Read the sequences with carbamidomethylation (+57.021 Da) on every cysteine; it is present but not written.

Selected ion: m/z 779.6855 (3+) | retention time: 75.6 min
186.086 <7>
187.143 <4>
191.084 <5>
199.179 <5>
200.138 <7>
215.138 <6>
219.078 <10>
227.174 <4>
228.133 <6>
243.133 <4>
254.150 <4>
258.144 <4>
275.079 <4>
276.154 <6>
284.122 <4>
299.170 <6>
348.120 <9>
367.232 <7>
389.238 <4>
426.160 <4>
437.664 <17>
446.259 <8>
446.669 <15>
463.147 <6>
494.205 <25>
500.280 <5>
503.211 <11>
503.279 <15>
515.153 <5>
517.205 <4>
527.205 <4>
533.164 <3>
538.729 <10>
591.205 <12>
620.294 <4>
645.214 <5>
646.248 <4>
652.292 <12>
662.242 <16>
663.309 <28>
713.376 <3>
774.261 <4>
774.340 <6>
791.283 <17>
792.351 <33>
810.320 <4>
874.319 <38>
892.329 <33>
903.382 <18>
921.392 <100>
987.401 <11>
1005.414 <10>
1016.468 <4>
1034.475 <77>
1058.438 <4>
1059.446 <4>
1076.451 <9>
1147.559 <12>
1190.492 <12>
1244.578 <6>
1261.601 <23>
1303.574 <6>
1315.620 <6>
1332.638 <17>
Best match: M(+15.99)AEDQAETIANLIEECGGLEK, 0.99
Elemental formula: C95H157N25O39S2 | Calculated mass: 2336.0512 Da | Mass error: -7.1 ppm | Bond coverage: 18 of 20 | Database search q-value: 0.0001
Identified fragments:
186.086 <7> = int AN
187.143 <4> = int TI-CO
191.084 <5> = a(2)
199.179 <5> = int LI-CO
200.138 <7> = int NL-CO
215.138 <6> = int TI
219.078 <10> = b(2)
227.174 <4> = int LI
228.133 <6> = int NL
243.133 <4> = int IE
254.150 <4> = none
258.144 <4> = y(2)-H2O
275.079 <4> = int CGG
276.154 <6> = y(2)
284.122 <4> = b(3)-CH4SO
299.170 <6> = int IAN
348.120 <9> = b(3)
367.232 <7> = none
389.238 <4> = y(3)
426.160 <4> = none
437.664 <17> = none
446.259 <8> = y(4)
446.669 <15> = none
463.147 <6> = b(4)
494.205 <25> = none
500.280 <5> = none
503.211 <11> = none
503.279 <15> = y(5)
515.153 <5> = none
517.205 <4> = none
527.205 <4> = b(5)-CH4SO
533.164 <3> = none
538.729 <10> = none
591.205 <12> = b(5)
620.294 <4> = none
645.214 <5> = b(6)-NH3
646.248 <4> = none
652.292 <12> = none
662.242 <16> = b(6)
663.309 <28> = y(6)
713.376 <3> = none
774.261 <4> = b(7)-NH3
774.340 <6> = y(7)-H2O
791.283 <17> = b(7)
792.351 <33> = y(7)
810.320 <4> = none
874.319 <38> = b(8)-H2O
892.329 <33> = b(8)
903.382 <18> = y(8)-H2O
921.392 <100> = y(8)
987.401 <11> = b(9)-H2O
1005.414 <10> = b(9)
1016.468 <4> = y(9)-H2O
1034.475 <77> = y(9)
1058.438 <4> = b(10)-H2O
1059.446 <4> = b(10)-H2O M+1
1076.451 <9> = b(10)
1147.559 <12> = y(10)
1190.492 <12> = b(11)
1244.578 <6> = y(11)-NH3
1261.601 <23> = y(11)
1303.574 <6> = b(12)
1315.620 <6> = y(12)-NH3
1332.638 <17> = y(12)

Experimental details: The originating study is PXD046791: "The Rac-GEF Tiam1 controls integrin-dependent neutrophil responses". The sample analysed here came from Mus musculus. The study asks how the Rac-GEF Tiam1 controls neutrophil adhesion, migration and effector responses. Proteins binding nucleotide-free GST-Rac1-G15A were pulled down from fMLP-stimulated wild type and Tiam1 knockout mouse neutrophils and identified by mass spectrometry. Experimental condition: material: neutrophils; treatment: fMLP; bait GST-Rac1-G15A; extract: GST-Rac1-G15A pull-down, high-pH reversed-phase fractions. Protease for the digest: trypsin. Run on Orbitrap Fusion Lumos, fragmented with HCD.